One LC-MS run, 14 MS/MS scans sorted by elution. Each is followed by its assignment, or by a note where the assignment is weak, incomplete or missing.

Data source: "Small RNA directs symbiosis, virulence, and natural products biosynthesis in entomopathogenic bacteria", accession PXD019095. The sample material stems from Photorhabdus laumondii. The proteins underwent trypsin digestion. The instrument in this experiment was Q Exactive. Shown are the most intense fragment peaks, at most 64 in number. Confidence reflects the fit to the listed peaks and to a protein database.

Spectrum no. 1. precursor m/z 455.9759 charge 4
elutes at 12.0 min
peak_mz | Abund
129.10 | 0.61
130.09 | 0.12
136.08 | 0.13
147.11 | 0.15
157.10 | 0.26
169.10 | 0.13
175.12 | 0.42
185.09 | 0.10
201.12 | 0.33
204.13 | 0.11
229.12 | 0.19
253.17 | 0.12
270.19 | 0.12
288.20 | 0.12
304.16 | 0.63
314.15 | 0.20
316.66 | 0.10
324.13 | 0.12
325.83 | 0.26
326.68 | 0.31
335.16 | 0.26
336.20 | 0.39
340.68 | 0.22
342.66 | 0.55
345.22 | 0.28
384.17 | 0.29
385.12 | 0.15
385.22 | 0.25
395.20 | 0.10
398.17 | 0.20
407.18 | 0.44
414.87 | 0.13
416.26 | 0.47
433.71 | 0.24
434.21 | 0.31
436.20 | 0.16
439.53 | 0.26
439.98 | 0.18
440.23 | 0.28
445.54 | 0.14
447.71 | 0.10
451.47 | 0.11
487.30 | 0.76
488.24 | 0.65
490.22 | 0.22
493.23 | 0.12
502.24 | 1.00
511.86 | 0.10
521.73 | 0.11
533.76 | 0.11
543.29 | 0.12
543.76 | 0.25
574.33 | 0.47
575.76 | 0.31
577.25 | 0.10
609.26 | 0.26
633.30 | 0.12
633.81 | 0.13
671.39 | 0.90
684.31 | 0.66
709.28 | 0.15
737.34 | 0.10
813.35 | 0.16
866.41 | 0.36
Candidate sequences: no reliable match

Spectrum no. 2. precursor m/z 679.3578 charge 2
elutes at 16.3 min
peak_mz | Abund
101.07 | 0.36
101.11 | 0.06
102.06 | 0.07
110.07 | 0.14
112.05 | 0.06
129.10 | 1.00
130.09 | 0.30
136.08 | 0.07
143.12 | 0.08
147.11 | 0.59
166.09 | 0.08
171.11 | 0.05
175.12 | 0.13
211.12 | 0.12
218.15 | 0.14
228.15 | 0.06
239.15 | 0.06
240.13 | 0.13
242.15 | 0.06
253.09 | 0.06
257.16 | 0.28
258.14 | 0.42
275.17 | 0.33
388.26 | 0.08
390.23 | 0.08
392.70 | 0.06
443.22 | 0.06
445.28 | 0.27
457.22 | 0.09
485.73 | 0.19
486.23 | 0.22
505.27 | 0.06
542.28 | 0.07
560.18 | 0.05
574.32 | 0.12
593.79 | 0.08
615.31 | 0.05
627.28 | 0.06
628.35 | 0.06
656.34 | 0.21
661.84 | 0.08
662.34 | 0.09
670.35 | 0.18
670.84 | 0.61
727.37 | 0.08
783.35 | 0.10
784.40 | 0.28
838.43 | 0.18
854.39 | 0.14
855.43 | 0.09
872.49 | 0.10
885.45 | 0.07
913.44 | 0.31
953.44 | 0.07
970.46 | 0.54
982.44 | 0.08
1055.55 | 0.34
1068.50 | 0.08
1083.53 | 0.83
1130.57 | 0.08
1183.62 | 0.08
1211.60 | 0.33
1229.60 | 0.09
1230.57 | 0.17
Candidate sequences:
#1 NEIDDNRLIQK, likely, 65%
Peak annotations:
m/z 147.11: y(1)
m/z 275.17: y(2)
m/z 388.26: y(3)
m/z 970.46: b(8)
m/z 485.73: b(8)++
m/z 1083.53: b(9)
m/z 1211.60: b(10)
m/z 129.10: y(1)-H2O
m/z 130.09: y(1)-NH3
m/z 257.16: y(2)-H2O
m/z 258.14: y(2)-NH3
m/z 953.44: b(8)-NH3
m/z 1055.55: a(9)
m/z 1183.62: a(10)
m/z 670.35: p-H2O++
m/z 670.84: p-NH3++
m/z 101.07: immonium Q
m/z 101.11: immonium K
m/z 102.06: immonium E
m/z 486.23: b(8)++ isotope

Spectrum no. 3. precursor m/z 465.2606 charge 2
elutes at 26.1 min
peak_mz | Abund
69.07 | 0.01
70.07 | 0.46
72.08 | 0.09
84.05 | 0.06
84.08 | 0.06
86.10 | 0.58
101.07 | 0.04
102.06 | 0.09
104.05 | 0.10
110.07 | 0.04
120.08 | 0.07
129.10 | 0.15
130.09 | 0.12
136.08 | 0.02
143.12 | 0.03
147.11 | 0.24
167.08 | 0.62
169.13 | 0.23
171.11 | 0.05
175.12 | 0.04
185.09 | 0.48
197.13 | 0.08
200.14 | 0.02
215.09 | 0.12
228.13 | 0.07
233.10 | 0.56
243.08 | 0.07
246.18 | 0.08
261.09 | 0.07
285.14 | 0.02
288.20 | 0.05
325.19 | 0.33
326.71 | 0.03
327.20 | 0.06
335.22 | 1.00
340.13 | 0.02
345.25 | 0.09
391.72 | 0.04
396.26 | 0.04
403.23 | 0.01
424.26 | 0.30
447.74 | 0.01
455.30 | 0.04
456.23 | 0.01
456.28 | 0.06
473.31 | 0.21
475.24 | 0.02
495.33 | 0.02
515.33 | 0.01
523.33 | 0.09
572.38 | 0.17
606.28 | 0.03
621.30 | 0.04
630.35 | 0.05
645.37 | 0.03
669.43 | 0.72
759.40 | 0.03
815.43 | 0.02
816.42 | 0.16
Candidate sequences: no reliable match

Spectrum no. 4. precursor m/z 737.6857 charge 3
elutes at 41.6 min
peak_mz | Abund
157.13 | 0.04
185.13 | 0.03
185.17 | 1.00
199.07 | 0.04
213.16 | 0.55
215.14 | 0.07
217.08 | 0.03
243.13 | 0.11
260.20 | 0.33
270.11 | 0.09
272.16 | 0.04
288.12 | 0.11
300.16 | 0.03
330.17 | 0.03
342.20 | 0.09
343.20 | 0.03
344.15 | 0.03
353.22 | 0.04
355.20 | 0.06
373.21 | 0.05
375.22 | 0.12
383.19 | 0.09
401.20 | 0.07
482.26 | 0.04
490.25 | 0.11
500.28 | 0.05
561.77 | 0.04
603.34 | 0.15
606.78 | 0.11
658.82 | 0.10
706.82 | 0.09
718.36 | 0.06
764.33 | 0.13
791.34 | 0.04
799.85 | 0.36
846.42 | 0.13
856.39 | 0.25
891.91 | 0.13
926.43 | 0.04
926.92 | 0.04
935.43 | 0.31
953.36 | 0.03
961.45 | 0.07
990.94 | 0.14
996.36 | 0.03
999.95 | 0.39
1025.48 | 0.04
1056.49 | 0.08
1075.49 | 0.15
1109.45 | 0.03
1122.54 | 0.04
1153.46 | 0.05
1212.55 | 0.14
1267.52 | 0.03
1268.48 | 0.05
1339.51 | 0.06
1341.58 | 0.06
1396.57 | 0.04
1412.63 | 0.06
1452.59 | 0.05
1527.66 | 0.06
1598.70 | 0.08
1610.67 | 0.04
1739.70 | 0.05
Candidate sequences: unknown

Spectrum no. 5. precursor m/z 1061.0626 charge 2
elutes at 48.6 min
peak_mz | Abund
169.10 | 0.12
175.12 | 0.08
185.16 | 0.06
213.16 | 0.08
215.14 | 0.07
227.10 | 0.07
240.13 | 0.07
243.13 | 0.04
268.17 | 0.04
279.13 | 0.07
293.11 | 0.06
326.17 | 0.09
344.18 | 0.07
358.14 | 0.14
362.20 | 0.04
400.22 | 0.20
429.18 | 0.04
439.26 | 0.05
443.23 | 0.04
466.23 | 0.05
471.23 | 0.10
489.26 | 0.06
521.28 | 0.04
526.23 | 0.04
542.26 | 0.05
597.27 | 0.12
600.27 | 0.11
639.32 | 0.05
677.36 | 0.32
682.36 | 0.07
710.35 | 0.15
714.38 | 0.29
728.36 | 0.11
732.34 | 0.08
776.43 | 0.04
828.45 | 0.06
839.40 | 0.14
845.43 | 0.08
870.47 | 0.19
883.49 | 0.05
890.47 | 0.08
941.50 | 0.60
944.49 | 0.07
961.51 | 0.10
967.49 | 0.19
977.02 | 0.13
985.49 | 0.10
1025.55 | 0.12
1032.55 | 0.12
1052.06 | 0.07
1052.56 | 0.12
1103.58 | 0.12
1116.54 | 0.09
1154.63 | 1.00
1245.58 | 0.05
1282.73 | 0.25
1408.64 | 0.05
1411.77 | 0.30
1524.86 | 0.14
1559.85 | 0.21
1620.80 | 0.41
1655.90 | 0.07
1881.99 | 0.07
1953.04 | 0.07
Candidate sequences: no reliable match

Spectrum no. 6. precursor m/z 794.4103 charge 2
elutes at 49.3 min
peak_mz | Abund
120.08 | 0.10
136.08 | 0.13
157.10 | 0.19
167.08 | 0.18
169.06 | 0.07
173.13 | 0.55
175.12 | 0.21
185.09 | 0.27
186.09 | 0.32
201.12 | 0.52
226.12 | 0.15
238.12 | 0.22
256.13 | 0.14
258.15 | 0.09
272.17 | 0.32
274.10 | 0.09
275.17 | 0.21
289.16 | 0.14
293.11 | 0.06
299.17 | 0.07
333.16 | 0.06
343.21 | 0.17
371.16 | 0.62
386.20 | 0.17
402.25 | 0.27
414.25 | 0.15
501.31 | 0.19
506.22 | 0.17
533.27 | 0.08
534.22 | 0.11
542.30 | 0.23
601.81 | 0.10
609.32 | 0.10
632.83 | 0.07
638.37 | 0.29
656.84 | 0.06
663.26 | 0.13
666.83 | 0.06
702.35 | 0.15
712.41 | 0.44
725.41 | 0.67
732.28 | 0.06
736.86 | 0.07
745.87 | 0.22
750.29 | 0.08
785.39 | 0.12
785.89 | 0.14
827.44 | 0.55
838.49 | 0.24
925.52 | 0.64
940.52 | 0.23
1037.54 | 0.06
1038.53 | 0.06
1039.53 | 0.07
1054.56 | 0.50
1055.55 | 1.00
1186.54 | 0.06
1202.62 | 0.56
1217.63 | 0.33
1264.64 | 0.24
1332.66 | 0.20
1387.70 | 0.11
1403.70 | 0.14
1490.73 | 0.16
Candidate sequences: no reliable match
Some peaks fit a peptide that may have been co-isolated: SLGQFNLDGIQAAPR, charge 2, m/z 793.92; its peaks: y(1) 175.12, b(2) 201.12, b(3) 258.15, y(2) 272.17, y(3) 343.21, b(4) 386.20, y(4) 414.25, b(5) 533.27, y(5) 542.30, y(7) 712.41, y(8) 827.44, y(9) 940.52, y(10) 1054.56

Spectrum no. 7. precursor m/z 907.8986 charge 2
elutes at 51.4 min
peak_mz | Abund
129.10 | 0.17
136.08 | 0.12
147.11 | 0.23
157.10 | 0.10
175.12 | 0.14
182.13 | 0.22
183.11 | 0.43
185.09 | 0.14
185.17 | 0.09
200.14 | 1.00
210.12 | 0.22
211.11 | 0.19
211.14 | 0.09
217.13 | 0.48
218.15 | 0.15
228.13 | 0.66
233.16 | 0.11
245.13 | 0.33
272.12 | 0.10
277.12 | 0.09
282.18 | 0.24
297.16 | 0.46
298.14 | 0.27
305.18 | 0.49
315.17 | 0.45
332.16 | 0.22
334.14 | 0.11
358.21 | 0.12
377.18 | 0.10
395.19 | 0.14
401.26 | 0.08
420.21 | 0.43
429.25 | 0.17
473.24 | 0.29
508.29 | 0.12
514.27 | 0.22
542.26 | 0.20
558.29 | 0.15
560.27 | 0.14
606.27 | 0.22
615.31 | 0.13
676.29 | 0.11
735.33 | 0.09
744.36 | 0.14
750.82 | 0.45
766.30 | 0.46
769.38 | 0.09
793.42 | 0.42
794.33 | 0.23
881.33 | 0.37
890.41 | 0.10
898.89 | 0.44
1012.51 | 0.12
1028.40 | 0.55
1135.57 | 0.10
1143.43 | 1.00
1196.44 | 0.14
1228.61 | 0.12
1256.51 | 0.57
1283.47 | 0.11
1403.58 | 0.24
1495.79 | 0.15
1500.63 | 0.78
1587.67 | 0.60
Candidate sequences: no confident match

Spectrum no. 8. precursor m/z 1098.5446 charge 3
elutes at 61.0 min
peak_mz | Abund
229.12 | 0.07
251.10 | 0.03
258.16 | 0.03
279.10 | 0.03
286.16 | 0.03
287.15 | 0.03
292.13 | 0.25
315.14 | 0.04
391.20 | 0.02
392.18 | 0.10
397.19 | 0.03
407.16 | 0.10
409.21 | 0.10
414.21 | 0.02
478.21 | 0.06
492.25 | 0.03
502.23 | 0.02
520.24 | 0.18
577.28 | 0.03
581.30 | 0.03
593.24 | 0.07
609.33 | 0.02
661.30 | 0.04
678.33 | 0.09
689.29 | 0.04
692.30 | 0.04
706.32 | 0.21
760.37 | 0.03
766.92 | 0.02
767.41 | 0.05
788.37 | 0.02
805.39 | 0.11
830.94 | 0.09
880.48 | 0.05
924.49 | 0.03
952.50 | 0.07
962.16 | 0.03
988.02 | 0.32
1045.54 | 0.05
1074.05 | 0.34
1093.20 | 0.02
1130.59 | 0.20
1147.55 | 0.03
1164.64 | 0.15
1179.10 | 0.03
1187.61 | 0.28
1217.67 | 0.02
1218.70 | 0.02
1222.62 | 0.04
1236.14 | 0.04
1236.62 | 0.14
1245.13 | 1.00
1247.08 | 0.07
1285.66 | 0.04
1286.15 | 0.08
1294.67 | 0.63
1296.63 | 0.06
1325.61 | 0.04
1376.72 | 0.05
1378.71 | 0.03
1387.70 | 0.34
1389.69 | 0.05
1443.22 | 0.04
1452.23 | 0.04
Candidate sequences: unassigned

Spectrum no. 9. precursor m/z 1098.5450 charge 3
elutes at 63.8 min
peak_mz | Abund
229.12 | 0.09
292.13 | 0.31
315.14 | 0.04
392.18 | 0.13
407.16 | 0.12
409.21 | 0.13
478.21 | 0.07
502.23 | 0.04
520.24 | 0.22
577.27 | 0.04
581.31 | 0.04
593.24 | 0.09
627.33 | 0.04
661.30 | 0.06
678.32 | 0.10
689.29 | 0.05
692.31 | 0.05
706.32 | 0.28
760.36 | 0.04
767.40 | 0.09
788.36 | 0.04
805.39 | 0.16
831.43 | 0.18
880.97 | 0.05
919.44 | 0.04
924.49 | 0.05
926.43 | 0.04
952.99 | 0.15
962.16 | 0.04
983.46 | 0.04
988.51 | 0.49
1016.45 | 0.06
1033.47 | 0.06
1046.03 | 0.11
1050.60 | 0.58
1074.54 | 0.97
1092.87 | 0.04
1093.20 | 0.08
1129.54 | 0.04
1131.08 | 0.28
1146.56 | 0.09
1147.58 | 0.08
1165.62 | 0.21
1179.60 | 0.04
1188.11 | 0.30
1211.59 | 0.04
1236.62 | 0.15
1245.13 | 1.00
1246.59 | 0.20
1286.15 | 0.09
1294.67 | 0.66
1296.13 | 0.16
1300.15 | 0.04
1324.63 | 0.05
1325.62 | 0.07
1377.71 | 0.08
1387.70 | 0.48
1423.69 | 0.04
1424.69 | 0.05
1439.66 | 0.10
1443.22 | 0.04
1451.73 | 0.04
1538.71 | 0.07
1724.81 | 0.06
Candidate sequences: no reliable match

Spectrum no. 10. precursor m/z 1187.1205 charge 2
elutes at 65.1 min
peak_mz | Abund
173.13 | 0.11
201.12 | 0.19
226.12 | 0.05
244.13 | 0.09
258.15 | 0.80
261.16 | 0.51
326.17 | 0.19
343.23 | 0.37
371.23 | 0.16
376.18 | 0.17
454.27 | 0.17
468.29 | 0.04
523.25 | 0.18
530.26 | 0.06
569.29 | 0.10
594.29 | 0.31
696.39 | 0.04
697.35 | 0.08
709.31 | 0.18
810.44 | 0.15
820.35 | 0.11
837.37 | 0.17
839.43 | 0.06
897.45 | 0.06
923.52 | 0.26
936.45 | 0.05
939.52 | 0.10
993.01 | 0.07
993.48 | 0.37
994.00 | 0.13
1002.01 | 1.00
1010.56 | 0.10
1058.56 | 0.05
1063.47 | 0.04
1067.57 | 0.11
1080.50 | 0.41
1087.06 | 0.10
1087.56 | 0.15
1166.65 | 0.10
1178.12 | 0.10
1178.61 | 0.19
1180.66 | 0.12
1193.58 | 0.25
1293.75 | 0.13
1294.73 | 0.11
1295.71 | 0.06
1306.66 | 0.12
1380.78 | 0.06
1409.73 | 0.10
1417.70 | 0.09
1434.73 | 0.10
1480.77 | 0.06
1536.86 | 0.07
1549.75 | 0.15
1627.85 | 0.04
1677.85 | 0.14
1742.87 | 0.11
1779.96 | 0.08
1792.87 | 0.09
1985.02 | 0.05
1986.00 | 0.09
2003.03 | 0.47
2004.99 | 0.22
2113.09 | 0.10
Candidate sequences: unassigned

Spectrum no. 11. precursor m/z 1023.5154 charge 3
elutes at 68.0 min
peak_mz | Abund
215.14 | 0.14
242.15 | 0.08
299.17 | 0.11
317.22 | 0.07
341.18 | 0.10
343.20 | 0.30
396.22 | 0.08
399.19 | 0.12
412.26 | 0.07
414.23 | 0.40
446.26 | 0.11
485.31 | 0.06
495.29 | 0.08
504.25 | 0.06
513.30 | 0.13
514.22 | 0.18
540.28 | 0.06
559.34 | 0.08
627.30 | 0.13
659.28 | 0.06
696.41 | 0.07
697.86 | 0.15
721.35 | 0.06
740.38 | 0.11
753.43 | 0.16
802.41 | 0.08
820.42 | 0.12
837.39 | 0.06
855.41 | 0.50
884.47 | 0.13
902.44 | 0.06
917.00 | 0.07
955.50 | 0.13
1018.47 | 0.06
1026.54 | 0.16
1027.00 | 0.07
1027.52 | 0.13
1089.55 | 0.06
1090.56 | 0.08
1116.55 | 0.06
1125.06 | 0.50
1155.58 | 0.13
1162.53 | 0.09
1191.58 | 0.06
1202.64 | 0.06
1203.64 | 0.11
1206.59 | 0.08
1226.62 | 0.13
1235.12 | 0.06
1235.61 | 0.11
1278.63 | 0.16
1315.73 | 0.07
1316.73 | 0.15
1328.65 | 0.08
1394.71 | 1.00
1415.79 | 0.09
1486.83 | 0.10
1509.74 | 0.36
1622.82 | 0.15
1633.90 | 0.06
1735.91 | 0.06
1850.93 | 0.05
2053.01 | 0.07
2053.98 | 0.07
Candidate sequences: unidentified

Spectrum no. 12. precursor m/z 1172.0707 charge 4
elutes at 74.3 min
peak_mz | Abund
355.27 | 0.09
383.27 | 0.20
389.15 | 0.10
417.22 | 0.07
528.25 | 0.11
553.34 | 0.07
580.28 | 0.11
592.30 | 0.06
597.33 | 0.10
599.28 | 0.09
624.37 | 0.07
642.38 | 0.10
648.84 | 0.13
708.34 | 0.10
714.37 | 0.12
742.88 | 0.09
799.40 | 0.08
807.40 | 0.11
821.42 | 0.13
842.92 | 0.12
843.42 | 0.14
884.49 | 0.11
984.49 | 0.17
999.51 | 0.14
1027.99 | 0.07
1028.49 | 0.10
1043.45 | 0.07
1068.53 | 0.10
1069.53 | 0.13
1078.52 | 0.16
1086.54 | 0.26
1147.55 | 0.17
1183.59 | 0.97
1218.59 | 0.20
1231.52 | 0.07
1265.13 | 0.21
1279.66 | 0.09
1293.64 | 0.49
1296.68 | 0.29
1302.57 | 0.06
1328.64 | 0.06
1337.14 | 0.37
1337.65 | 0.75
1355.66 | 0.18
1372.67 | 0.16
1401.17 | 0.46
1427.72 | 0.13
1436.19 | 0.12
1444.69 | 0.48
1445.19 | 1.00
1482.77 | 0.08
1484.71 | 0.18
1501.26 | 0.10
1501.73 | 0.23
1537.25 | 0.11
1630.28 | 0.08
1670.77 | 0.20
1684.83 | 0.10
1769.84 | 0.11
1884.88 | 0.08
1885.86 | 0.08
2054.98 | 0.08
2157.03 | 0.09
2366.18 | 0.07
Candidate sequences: no peptide assigned

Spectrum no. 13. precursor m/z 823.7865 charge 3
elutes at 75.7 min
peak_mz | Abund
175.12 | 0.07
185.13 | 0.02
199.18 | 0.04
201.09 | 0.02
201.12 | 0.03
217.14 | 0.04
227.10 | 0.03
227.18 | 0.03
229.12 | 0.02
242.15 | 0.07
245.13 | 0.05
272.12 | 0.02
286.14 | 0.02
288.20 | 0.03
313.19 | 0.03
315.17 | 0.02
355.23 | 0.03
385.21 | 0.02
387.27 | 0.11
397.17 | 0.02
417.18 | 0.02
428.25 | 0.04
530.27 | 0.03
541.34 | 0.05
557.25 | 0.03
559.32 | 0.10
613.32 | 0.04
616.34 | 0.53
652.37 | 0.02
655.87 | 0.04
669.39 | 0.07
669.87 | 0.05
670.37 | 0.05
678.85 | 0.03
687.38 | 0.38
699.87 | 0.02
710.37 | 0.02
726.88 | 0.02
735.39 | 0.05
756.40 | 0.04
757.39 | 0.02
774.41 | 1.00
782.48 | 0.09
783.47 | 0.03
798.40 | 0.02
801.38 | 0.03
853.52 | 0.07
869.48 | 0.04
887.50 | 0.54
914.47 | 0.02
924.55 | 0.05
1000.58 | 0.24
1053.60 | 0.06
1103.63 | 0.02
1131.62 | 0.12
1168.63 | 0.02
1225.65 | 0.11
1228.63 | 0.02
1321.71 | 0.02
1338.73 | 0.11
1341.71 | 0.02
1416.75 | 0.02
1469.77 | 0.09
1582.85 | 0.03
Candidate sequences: unassigned

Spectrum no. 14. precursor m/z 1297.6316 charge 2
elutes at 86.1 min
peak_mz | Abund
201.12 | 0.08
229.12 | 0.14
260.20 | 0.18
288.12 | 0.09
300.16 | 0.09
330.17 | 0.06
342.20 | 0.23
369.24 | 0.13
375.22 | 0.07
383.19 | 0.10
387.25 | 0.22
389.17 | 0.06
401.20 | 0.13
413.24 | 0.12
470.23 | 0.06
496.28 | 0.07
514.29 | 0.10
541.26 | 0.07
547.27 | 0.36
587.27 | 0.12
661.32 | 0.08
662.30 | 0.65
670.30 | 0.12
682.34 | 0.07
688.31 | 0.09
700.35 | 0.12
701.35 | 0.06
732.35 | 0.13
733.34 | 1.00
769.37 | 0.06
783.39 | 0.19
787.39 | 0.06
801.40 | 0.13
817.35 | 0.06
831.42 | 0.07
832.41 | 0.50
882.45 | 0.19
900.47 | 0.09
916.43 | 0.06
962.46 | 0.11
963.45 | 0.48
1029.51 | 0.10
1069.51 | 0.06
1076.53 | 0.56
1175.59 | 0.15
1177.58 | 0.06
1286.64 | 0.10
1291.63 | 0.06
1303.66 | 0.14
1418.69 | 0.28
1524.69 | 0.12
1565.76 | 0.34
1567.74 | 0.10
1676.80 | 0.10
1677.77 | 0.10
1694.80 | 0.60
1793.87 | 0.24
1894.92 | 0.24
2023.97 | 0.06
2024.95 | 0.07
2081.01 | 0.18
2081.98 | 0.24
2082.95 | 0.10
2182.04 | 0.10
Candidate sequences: no peptide assigned